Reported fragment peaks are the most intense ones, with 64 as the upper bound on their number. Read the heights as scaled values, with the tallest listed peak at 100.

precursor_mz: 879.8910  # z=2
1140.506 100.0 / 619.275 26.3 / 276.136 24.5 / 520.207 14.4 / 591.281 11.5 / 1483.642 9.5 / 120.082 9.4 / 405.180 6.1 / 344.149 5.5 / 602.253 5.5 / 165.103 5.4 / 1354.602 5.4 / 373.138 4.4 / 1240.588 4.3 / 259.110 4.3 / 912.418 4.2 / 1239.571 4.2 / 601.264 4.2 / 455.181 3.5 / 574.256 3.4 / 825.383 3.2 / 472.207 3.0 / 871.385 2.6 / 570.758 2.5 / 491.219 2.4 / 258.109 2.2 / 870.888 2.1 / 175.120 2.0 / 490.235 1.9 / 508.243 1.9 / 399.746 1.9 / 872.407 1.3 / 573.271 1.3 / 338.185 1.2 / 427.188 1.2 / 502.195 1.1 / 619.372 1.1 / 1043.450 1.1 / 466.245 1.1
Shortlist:
  FQEDVPMSTEEQYR 99%
Modifications: none
Mass error: +6.1 ppm
Matched intensity: 90%
Cleavages seen: 10 of 13
Organism: Homo sapiens
Annotation: imm(F) = 120.082 | y(1) = 175.120 | internal QE = 258.109 | b(2)-NH3 = 259.110 | b(2) = 276.136 | y(2) = 338.185 | internal EDV = 344.149 | internal QED = 373.138 | b(3) = 405.180 | y(3) = 466.245 | internal QEDV = 472.207 | b(4)-H2O = 502.195 | b(4) = 520.207 | y(9)²⁺ = 570.758 | a(5) = 591.281 | b(5)-H2O = 601.264 | b(5)-NH3 = 602.253 | b(5) = 619.275 | y(6) = 825.383 | p-H2O²⁺ = 870.888 | p-NH3²⁺ = 871.385 | y(7) = 912.418 | y(8) = 1043.450 | y(9) = 1140.506 | y(10) = 1239.571 | y(11) = 1354.602 | y(12) = 1483.642

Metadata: The sample analysed here came from Homo sapiens. The technique used to fragment the peptides was HCD.